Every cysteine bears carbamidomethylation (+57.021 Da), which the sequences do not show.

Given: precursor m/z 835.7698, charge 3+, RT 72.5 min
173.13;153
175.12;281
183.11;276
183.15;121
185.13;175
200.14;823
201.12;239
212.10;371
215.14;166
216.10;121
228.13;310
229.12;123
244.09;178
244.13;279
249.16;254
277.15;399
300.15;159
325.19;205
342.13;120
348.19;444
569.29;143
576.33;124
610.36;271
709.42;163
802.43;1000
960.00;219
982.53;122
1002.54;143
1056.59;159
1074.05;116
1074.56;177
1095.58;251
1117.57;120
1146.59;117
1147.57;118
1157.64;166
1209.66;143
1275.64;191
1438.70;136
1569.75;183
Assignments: 200.14: a2 | 228.13: b2 | 325.19: b3 | 342.13: int PED | 569.29: int PEDVK | 576.33: y5 | 610.36: int PNLTAL | 802.43: y7 | 1002.54: y9 | 1117.57: y10 | 1275.64: y12 | 1438.70: y13 | 1569.75: y14
Peptide call: NLPNLTALVMYGTDSIPEDVKSK
Match confidence: high, 90%
Formula: C110H181N27O37S
Theoretical neutral mass: 2504.2832 Da
Precursor error: +1.7 ppm
Explained intensity: 41%
Source protein: Long-chain acyl-CoA synthetase 4 (U5TS58)
Protein's organism: Phaeodactylum tricornutum
Stretches of unproven order: N1-L2, N4-V9, G12-T13, S15-I16, P17-E18, D19-K23

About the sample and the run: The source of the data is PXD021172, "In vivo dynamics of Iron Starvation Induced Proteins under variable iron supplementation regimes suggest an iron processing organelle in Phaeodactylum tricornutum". The origin of the sample is Phaeodactylum tricornutum. Protein digestion was performed with trypsin. Source instrument: Q Exactive Plus.